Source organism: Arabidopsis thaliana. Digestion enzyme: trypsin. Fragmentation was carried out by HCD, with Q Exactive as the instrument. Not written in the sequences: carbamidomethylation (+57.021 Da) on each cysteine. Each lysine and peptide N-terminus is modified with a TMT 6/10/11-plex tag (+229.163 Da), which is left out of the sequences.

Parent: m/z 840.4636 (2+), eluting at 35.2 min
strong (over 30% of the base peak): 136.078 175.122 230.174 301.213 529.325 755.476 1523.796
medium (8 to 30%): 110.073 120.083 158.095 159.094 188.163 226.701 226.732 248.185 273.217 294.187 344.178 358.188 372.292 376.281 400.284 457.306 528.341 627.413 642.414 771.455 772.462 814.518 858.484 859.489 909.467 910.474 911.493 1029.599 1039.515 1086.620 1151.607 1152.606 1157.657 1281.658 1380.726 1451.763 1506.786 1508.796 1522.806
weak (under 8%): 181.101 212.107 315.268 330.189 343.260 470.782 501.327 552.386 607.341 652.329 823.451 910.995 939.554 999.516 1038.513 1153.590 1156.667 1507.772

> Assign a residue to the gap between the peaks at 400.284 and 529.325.
The distance between the peaks is 129.041, which fits the residue mass of glutamate (E), 129.043.

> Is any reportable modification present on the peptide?
The answer is no.

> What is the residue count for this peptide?
Its length is 13 residues.

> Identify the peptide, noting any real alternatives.
AVELESVAGAYWR
Confidence: 0.99

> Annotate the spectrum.
136.078 imm Y
158.095 y1-NH3
159.094 imm W
175.122 y1
230.174 whole tag
273.217 a1
301.213 b1
344.178 y2-NH3
372.292 a2
400.284 b2
501.327 a3
529.325 b3
642.414 b4
652.329 y5
771.455 b5
858.484 b6
909.467 y8
939.554 b7-H2O
1038.513 y9
1151.607 y10
1156.667 b10

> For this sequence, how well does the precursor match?
Theoretical m/z = 840.4514, thus error = +14.6 ppm.

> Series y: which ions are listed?
y1, y5, y8, y9 and y10.